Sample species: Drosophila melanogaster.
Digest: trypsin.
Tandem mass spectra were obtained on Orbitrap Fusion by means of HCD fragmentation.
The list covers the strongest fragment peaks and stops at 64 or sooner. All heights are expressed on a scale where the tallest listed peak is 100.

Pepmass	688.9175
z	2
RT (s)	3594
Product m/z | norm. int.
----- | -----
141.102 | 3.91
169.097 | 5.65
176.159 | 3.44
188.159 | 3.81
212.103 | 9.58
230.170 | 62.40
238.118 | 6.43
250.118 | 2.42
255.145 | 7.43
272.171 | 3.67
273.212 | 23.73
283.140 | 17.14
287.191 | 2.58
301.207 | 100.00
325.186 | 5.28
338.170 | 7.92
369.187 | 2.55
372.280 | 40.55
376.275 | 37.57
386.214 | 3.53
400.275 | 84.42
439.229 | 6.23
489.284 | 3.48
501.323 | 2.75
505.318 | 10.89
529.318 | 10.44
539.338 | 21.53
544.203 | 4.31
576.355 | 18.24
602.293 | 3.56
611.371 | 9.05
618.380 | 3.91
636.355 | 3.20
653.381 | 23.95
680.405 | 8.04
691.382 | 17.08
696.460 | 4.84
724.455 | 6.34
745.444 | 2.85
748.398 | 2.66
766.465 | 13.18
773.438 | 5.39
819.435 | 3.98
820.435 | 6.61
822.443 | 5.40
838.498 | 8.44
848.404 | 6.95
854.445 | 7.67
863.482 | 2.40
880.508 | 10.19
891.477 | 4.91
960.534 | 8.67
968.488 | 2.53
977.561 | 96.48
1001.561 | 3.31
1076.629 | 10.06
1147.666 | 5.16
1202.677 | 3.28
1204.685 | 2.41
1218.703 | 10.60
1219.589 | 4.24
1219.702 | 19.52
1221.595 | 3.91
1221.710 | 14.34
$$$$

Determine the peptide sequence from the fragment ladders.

Precursor: m/z 688.9175; charge: 2+; neutral mass: 1375.820 Da.

Starting from water plus a proton (19.018), the y series reads from the C-terminus:
y1 376.275: +357.257 = K(+229.16)
y2 539.338: +163.063 = Y
y3 653.381: +114.043 = N
y4 766.465: +113.084 = L/I
y5 880.508: +114.043 = N
y6 977.561: +97.053 = P
y7 1076.629: +99.068 = V
Subtract the last y ion from the whole peptide (MH+): 300.20 = A with the terminal +229.16

b series, read from the N-terminus, beginning at a proton (1.007):
b1 301.207: +300.200 = A with the terminal +229.16
b2 400.275: +99.068 = V
b4 611.371: +211.096 = a gap, perhaps N + P
b5 724.455: +113.084 = L/I
b6 838.498: +114.043 = N
b7 1001.561: +163.063 = Y
End of the b ladder to MH+ - H2O: 357.26 = K(+229.16)

Record: peptide (tmt)-AVPNLNYK(tmt), matched; mass 1375.823 Da, calculated. The masses do not tell L from I, so that choice is not read from the ladders.

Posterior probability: 99%
Ion assignments: 212.103 PN internal, 230.170 whole tag, 273.212 a1, 301.207 b1, 325.186 PNL internal, 372.280 a2, 376.275 y1, 400.275 b2, 439.229 PNLN internal, 489.284 y6^2, 539.338 y2, 602.293 PNLNY internal, 611.371 b4, 636.355 y3-NH3, 653.381 y3, 680.405 precursor-NH3^2, 696.460 a5, 724.455 b5, 766.465 y4, 838.498 b6, 863.482 y5-NH3, 880.508 y5, 960.534 y6-NH3, 977.561 y6, 1001.561 b7, 1076.629 y7